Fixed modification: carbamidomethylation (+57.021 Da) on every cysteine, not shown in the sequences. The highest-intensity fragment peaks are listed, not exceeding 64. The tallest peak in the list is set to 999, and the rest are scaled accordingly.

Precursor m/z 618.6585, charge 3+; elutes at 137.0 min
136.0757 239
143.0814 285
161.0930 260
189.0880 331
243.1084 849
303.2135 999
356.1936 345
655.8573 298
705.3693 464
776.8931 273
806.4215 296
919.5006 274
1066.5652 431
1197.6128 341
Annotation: y2 (303.2135) | internal GGQ (243.1084) | y6 (705.3693) | y9 (1066.5652) | internal IGGQ (356.1936) | y10 (1197.6128) | b2 (189.0880) | y11²⁺ (655.8573) | y7 (806.4215) | y8 (919.5006) | y14²⁺ (776.8931) | a2 (161.0930)
Sequence: STIGGQLMFLTGMVDKR
Chance of being right: 99%
Modified residues: none | Elemental formula: C80H136N22O24S2 | Mass error: -0.1 ppm | Cleavages seen: 9 of 16 | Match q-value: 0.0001 | From protein: Tr-type G domain-containing protein (erfa-3, O45622) | Position in protein: 123-139 | Organism: Caenorhabditis elegans | Observed mass: 1852.954 Da

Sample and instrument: Material from Caenorhabditis elegans was analysed. Sample details: material: whole animals, neuronal proteins labelled by TurboID; genotype: pkc-1(nj3) loss of function; pan-neuronal TurboID; time: young adult; extract: streptavidin-enriched proteins, total peptides. Digestion protease: trypsin. Fragment spectra were generated by HCD and measured on Q Exactive HF.